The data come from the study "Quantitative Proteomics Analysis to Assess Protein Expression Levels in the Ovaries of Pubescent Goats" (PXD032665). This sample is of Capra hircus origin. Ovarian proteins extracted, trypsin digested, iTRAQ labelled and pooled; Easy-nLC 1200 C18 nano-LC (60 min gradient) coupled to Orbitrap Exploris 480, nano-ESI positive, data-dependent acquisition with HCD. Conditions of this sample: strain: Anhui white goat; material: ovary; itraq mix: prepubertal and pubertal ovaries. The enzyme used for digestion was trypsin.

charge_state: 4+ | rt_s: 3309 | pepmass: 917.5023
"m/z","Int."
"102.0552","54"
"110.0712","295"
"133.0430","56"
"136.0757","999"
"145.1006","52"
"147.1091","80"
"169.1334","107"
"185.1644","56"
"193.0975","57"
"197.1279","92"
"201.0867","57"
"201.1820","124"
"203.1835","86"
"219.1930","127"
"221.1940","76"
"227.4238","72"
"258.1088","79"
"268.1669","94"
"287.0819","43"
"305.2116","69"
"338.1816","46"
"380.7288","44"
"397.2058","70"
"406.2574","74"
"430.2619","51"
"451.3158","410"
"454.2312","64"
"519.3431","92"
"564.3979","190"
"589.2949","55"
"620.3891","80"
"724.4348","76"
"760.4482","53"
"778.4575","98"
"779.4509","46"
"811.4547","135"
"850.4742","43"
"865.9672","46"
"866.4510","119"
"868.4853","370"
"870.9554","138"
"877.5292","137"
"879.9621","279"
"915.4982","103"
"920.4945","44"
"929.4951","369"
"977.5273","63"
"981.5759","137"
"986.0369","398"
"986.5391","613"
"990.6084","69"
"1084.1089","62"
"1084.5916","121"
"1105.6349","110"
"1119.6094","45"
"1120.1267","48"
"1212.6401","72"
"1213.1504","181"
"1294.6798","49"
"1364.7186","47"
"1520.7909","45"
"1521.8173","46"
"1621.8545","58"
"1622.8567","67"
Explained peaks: 102.0552 -> immonium E; 110.0712 -> immonium H; 133.0430 -> immonium C(cam); 136.0757 -> immonium Y; 169.1334 -> int PV-CO; 197.1279 -> int PV; 201.0867 -> int AE; 258.1088 -> int AEG; 268.1669 -> int PVA; 305.2116 -> whole tag; 338.1816 -> int VTH; 397.2058 -> int PVAE; 406.2574 -> b1; 451.3158 -> y1; 454.2312 -> int PVAEG; 519.3431 -> b2; 564.3979 -> y2; 620.3891 -> b3; 724.4348 -> y3; 760.4482 -> b5-H2O; 778.4575 -> b5; 811.4547 -> y4; 850.4742 -> y5-H2O; 868.4853 -> y5; 870.9554 -> b15-H2O++; 877.5292 -> b6; 879.9621 -> b15++; 920.4945 -> b16-H2O++; 929.4951 -> b16++; 981.5759 -> y6; 986.0369 -> b17++; 986.5391 -> b17++ M+1; 990.6084 -> b7; 1084.1089 -> b19++; 1105.6349 -> b8; 1119.6094 -> b20++; 1212.6401 -> b22++; 1213.1504 -> b22++ M+1; 1364.7186 -> b11; 1520.7909 -> b13; 1621.8545 -> b14; 1622.8567 -> y29-NH3++
Candidate peptides: {"(itraq8)-TLTGTVIDSGDGVTHVIPVAEGYVIGSC(cam)IK(itraq8)": "very high"}
Molecular formula: C148[13C]14H268N40[15N]2O51S; Theoretical neutral mass: 3665.9800 Da; Bond coverage: 22 of 29; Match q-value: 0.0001; Measured neutral mass: 3665.980 Da